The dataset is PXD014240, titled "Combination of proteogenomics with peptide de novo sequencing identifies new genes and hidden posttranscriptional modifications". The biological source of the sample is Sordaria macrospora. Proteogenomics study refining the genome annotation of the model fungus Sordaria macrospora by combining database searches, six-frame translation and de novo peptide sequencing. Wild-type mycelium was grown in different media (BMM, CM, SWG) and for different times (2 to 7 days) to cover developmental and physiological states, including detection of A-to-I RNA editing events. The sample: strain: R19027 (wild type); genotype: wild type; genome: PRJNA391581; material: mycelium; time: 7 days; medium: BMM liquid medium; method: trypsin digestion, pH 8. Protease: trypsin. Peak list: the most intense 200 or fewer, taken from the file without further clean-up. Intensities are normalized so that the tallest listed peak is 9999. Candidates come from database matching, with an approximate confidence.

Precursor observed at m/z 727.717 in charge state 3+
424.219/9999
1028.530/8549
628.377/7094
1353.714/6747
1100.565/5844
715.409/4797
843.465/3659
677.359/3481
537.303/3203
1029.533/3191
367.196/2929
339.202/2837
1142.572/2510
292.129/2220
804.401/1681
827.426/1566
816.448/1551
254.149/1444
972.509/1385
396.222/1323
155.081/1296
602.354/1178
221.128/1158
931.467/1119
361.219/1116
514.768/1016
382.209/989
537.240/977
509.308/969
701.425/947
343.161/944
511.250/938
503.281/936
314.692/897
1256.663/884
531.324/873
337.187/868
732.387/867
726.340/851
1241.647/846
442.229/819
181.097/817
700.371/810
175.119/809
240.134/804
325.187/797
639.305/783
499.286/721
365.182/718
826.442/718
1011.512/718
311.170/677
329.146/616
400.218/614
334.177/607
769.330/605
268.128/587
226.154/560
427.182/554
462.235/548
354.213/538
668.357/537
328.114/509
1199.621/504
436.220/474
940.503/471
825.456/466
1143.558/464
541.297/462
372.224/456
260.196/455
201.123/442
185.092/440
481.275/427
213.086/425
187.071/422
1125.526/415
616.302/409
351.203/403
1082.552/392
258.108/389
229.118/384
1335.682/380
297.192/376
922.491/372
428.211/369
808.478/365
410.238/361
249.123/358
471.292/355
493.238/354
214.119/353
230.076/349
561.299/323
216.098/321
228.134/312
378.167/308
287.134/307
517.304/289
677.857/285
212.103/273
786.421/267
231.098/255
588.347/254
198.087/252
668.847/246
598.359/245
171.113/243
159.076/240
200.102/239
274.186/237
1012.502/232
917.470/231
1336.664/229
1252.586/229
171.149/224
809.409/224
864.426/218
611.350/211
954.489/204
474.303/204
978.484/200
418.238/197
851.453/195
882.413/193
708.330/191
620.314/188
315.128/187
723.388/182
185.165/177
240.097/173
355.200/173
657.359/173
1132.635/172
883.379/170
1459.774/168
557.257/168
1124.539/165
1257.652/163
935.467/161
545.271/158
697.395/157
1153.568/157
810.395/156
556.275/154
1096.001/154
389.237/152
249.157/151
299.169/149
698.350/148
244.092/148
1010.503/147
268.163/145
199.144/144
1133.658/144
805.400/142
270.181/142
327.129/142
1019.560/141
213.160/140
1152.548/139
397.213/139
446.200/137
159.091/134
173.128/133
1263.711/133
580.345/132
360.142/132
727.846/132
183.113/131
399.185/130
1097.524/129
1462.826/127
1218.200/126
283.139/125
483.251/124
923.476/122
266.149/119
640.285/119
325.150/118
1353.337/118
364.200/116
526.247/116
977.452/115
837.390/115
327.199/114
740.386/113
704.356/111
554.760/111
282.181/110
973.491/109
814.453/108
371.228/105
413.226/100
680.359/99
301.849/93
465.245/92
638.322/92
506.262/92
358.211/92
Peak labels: y2 at 260.196 | y3 at 389.237 | y4 at 503.281 | y5 at 602.354 | y6 at 701.425 | y7 at 816.448 | y8 at 931.467 | y9 at 1028.530 | y9 2+ at 514.768 | y10 at 1142.572 | y11 at 1241.647 | b3 at 200.102 | b4 at 287.134 | b5 at 400.218 | b6 at 499.286 | b7 at 598.359 | b9 at 827.426 | b10 at 940.503 | y3-H2O at 371.228 | y9-H2O at 1010.503 | y9-NH3 at 1011.512 | y9-NH3 2+ at 506.262 | y10-H2O at 1124.539 | y10-NH3 at 1125.526 | y12-H2O 2+ at 668.847 | b5-H2O at 382.209 | b6-H2O at 481.275 | b7-H2O at 580.345 | b9-H2O at 809.409 | b9-NH3 at 810.395 | b10-H2O at 922.491 | b10-NH3 at 923.476 | a5 at 372.224 | a6 at 471.292 | GAS-H2O internal at 198.087 | GAS internal at 216.098 | VNP internal at 311.170 | NPD internal at 327.129 | PDD internal at 328.114 | VND internal at 329.146 | NDL internal at 343.161 | PDDV internal at 427.182 | VVND internal at 428.211 | VNDL internal at 442.229 | PDDVV internal at 526.247 | y9 13C at 1029.533
Peptide call: AGASIVVNDLVNPDDVVNEIK (confidence 0.99)
Modified residues: none; Elemental formula: C94H157N25O34; Theoretical neutral mass: 2180.1325 Da; Bond coverage: 16 of 20; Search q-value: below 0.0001; From protein: Peroxisomal hydratase-dehydrogenase-epimerase (SMACR_09269, A0A8S8ZHD1); Organism: Sordaria macrospora; Residues the ladder does not order: A1-A3, N8-D9, I20-K21